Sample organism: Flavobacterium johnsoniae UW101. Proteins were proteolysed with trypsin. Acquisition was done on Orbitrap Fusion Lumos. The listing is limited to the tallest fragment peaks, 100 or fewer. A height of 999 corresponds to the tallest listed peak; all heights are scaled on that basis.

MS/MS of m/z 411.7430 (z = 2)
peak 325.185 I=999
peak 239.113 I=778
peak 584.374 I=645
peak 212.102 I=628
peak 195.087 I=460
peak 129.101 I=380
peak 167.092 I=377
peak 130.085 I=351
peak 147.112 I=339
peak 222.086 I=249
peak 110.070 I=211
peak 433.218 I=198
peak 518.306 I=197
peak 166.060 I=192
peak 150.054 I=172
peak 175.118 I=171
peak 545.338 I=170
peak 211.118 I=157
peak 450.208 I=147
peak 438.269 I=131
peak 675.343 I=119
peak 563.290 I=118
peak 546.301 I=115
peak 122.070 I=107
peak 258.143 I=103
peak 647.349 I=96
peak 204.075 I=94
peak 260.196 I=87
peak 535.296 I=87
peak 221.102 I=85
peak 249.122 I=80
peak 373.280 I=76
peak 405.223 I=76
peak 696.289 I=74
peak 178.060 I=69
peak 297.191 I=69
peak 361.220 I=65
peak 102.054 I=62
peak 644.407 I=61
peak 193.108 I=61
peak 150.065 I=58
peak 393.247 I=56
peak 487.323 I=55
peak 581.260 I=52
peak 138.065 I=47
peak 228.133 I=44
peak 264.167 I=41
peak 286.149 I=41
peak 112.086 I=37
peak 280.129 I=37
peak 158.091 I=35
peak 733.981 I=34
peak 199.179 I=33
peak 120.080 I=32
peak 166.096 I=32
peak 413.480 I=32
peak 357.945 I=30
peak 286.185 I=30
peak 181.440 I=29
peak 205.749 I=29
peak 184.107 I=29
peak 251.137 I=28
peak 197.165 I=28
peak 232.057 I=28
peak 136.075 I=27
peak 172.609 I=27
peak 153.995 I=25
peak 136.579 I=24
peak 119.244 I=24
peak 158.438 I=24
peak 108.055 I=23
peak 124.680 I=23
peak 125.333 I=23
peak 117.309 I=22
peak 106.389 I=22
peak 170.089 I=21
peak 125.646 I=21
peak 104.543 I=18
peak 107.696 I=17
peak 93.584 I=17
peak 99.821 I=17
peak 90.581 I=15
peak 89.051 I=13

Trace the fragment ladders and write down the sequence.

Neutral precursor mass: 821.471 Da, from m/z 411.7430 at charge 2+.

For the y series, read from the C-terminus and start from water plus a proton (19.018):
y1 147.112: +128.094 = K
y2 260.196: +113.084 = L/I
y3 373.280: +113.084 = L/I
y4 487.323: +114.043 = N
y5 584.374: +97.051 = P
From the last y ion to the whole peptide (MH+): 238.10 = perhaps H + T (order unknown)

Take a proton (1.007) as the start and read the b series from the N-terminus:
b2 239.113: +238.106 = perhaps H + T (order unknown)
b4 450.208: +211.095 = perhaps N + P (order unknown)
b5 563.290: +113.082 = L/I
Gap from the last b ion to MH+ - H2O: 241.18 = perhaps K + L/I (order unknown)

So far the sequence reads {238.106}PNLLK, with masses in place of the unread parts. L = Leu or Ile.

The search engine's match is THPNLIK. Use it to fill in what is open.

238.106: TH, 238.107 by calculation
Calculated mass 821.476 Da; observed 821.471 Da.

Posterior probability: 99%
Peak labels:
- 147.112: y1
- 260.196: y2
- 373.280: y3
- 487.323: y4
- 584.374: y5
- 361.220: y6^2+
- 239.113: b2
- 450.208: b4
- 563.290: b5
- 129.101: y1-H2O
- 130.085: y1-NH3
- 221.102: b2-H2O
- 211.118: a2
- 535.296: a5
- 325.185: internal PNL
- 438.269: internal PNLI
- 110.070: imm. H